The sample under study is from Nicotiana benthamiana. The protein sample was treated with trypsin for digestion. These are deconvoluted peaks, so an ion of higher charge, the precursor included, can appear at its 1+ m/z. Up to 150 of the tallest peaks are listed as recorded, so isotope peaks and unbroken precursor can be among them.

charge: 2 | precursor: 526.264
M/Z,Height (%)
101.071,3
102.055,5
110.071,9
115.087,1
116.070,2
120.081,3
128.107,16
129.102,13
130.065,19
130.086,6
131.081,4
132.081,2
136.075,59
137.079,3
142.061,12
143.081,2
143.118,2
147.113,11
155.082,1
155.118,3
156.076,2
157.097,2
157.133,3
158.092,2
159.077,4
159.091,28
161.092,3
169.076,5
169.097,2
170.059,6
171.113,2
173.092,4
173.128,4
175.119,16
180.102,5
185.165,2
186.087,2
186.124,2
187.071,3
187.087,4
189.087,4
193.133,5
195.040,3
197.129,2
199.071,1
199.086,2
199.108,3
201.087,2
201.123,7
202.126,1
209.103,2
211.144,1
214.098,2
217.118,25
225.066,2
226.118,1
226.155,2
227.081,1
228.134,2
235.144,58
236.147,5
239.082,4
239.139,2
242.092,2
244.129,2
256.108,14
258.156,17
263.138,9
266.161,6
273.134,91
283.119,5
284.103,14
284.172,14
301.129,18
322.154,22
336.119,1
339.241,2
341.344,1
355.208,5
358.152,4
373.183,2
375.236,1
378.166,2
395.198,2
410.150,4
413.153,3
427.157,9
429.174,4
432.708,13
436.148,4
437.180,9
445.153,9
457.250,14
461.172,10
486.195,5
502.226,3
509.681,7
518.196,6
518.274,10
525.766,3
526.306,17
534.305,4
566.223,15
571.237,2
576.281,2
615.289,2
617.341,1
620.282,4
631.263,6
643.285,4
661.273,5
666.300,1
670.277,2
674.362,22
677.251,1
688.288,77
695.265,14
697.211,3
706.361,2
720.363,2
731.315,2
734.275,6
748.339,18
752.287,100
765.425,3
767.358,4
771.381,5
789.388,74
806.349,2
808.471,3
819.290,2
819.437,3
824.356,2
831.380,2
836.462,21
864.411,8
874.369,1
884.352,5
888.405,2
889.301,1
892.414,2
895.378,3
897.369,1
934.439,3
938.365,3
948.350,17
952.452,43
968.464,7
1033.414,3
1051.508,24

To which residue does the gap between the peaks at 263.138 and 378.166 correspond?
Difference 115.028, in line with aspartate (D) (residue mass 115.027).

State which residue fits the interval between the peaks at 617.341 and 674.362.
The separation is 57.021, consistent with glycine (G) at residue mass 57.021.

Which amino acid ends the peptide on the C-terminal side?
That is lysine (K).

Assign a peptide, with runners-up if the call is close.
  VYDGVYAHK (confidence 99%)

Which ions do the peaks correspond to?
y1 = 147.113, y2 = 284.172, y3 = 355.208, y4 = 518.274, y5 = 617.341, y6 = 674.362, y7 = 789.388, y7 2+ = 395.198, y8 = 952.452, b2 = 263.138, b3 = 378.166, y1-H2O = 129.102, y1-NH3 = 130.086, y2-H2O = 266.161, y7-H2O = 771.381, y8-H2O = 934.439, a2 = 235.144, internal-YDG = 336.119, immonium H = 110.071, immonium Y = 136.075, immonium Y iso1 = 137.079, a2 iso1 = 236.147